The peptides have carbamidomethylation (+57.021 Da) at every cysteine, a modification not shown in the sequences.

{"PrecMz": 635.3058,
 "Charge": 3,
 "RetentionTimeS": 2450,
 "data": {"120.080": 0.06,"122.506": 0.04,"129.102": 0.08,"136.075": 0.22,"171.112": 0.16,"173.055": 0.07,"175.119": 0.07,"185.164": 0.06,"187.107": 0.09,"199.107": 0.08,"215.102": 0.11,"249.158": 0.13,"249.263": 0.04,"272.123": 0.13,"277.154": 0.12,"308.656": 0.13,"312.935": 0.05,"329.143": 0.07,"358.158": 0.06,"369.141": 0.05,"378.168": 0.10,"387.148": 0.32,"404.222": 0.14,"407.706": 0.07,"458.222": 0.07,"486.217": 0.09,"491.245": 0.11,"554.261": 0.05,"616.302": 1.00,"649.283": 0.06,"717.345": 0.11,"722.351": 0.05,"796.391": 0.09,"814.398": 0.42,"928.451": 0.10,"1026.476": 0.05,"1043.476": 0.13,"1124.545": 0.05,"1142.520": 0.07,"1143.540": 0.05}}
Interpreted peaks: y1 +R (175.12) | y3 +QT (404.22) | y5 +PD (616.30) | y5²⁺ (308.66) | y6 +T (717.35) | y7 +P (814.40) | y7²⁺ (407.71) | y8 +N (928.45) | y9 +D (1043.48) | b2 +DG (173.06) | b3 +V (272.12) | b4 +D (387.15) | b5 +V (486.22) | b6 +Y (649.28) | y7-H2O (796.39) | y10-H2O (1124.55) | b4-H2O (369.14) | a5 (458.22) | internal PT-CO (171.11) | internal VD-CO (187.11) | internal PT (199.11) | internal VD (215.10) | internal YI-CO (249.16) | internal YI (277.15) | internal VDN (329.14) | internal DVYI (491.25) | immonium Y (136.08)
Proposed peptide: DGVDVYIVDNPTPDQTR (prob. 99%)
PTMs: none; Formula: C81H126N22O31; Mass error: -0.2 ppm; Intensity explained: 85%; Organism: Caenorhabditis elegans; Measured neutral mass: 1902.896 Da

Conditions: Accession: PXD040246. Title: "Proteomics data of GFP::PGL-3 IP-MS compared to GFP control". The sample originates from Caenorhabditis elegans. Conditions of this sample: material: embryos; treatment: heat stress (26 °C); extract: GFP-Trap immunoprecipitation. The peptides result from digestion with trypsin. Instrument used: Orbitrap Exploris 480. Fragmentation used: HCD.